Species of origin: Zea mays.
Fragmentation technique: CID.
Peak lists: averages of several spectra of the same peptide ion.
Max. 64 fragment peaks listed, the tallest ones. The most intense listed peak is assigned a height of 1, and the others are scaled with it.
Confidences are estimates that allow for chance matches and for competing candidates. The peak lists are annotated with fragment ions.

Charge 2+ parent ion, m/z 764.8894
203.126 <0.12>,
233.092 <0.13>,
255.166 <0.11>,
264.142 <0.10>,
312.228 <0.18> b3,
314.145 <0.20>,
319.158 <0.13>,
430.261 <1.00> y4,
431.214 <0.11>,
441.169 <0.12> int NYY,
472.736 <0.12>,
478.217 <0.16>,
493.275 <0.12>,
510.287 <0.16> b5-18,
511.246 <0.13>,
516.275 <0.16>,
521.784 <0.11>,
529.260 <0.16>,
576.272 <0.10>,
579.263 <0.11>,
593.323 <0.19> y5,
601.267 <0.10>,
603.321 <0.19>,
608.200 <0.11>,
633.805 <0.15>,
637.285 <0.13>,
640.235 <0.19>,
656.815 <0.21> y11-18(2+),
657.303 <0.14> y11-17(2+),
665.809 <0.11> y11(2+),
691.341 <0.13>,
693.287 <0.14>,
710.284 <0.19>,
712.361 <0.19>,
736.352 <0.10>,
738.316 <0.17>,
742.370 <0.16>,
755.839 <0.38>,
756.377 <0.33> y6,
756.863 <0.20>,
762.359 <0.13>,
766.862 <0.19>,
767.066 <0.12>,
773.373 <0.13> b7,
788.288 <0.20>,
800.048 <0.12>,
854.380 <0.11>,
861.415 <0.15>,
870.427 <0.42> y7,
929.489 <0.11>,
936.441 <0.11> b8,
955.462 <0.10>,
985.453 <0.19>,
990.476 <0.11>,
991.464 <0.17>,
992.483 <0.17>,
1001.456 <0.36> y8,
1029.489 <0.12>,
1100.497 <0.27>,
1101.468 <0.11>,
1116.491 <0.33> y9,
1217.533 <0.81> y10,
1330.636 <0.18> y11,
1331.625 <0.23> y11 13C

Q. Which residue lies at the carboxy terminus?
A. K (lysine).

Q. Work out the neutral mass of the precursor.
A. 1527.764 Da, the result of (m/z minus 1.00728) times 2.

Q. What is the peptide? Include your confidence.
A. VVITDMNYYPVSK 99%

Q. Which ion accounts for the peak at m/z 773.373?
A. mz=773.373; ion=b7; description=the first 7 residues (VVITDMN), charge 1+

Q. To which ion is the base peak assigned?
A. It is y4 at m/z 430.261: the last 4 residues (PVSK), charge 1+.